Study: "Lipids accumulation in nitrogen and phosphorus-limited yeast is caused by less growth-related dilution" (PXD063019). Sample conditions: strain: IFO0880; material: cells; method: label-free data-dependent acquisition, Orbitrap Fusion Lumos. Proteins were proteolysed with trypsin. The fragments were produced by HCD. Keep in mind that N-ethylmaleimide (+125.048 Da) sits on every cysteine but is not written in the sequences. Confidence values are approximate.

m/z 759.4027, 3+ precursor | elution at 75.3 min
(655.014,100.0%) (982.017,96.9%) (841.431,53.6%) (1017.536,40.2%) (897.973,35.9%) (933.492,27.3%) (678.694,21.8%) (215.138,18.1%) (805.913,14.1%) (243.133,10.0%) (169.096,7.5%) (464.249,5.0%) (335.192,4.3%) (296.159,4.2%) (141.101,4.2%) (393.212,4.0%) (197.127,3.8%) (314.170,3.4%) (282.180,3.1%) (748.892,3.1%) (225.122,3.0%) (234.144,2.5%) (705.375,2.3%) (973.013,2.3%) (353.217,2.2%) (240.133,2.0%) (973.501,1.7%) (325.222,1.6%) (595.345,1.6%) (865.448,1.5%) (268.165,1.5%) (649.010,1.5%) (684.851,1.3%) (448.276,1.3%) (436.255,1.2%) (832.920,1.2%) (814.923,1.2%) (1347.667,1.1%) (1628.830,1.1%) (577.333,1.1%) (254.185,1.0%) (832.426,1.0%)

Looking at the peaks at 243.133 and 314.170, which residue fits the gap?
With a residue mass of 71.037, alanine (A) matches the gap of 71.037.

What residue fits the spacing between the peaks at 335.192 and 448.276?
Observed difference: 113.084. Matching residue: leucine or isoleucine (L/I). Residue mass: 113.084.

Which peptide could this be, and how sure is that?
EIAPAIANSGVLREEMFITSK [99%]

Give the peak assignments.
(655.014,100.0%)[y_18³⁺] (982.017,96.9%)[y_18²⁺] (841.431,53.6%)[b_16²⁺] (1017.536,40.2%)[y_19²⁺] (897.973,35.9%)[y_16²⁺] (933.492,27.3%)[y_17²⁺] (678.694,21.8%)[y_19³⁺] (215.138,18.1%)[a_2] (805.913,14.1%)[y_14²⁺] (243.133,10.0%)[b_2] (169.096,7.5%)[internal-AP] (464.249,5.0%)[b_5-H2O] (335.192,4.3%)[y_3] (296.159,4.2%)[b_3-H2O] (141.101,4.2%)[internal-AP-CO] (393.212,4.0%)[b_4-H2O] (197.127,3.8%)[none] (314.170,3.4%)[b_3] (282.180,3.1%)[internal-IAP] (748.892,3.1%)[y_13²⁺] (225.122,3.0%)[b_2-H2O] (234.144,2.5%)[y_2] (705.375,2.3%)[y_12²⁺] (973.013,2.3%)[y_18-H2O²⁺] (353.217,2.2%)[internal-IAPA] (240.133,2.0%)[internal-APA] (973.501,1.7%)[y_18-NH3²⁺] (325.222,1.6%)[none] (595.345,1.6%)[b_6] (865.448,1.5%)[none] (268.165,1.5%)[none] (649.010,1.5%)[none] (684.851,1.3%)[none] (448.276,1.3%)[y_4] (436.255,1.2%)[none] (832.920,1.2%)[b_16-NH3²⁺] (814.923,1.2%)[none] (1347.667,1.1%)[none] (1628.830,1.1%)[none] (577.333,1.1%)[b_6-H2O] (254.185,1.0%)[none] (832.426,1.0%)[b_16-H2O²⁺]